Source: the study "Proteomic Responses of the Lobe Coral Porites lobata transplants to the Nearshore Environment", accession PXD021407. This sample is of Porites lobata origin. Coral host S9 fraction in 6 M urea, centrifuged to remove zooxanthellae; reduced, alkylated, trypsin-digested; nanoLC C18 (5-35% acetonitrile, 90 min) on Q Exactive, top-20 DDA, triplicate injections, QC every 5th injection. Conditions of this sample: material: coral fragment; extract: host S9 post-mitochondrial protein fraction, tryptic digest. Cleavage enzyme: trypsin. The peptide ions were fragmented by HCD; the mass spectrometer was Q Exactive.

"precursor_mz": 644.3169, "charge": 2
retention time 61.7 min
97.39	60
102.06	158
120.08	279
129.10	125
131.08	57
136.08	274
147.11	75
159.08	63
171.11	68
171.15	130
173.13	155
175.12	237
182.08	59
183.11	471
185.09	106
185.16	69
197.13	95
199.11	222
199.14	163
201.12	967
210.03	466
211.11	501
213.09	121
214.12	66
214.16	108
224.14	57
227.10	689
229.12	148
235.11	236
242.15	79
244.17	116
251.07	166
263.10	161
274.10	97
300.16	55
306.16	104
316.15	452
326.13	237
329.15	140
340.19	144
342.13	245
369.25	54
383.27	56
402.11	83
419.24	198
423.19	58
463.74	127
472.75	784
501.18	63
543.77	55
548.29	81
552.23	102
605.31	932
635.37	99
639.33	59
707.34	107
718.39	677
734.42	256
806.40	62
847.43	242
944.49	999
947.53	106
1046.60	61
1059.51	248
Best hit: EVDPELGELMR, 99%
Mods: none
Molecular formula: C54H90N14O20S
Intensity explained: 65%
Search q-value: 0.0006
Species: Porites lobata
Peak assignments: 175.12 [y1]; 306.16 [y2]; 419.24 [y3]; 548.29 [y4]; 605.31 [y5]; 718.39 [y6]; 847.43 [y7]; 944.49 [y8]; 472.75 [y8^2+]; 1059.51 [y9]; 229.12 [b2]; 463.74 [y8-H2O^2+]; 211.11 [b2-H2O]; 326.13 [b3-H2O]; 423.19 [b4-H2O]; 552.23 [b5-H2O]; 102.06 [a1]; 201.12 [a2]; 316.15 [a3]; 171.11 [int(LG)]; 185.09 [int(DP-CO)]; 199.11 [int(PE-CO)]; 213.09 [int(DP)]; 227.10 [int(PE)]; 300.16 [int(ELG)]; 340.19 [int(PEL)]; 342.13 [int(DPE)]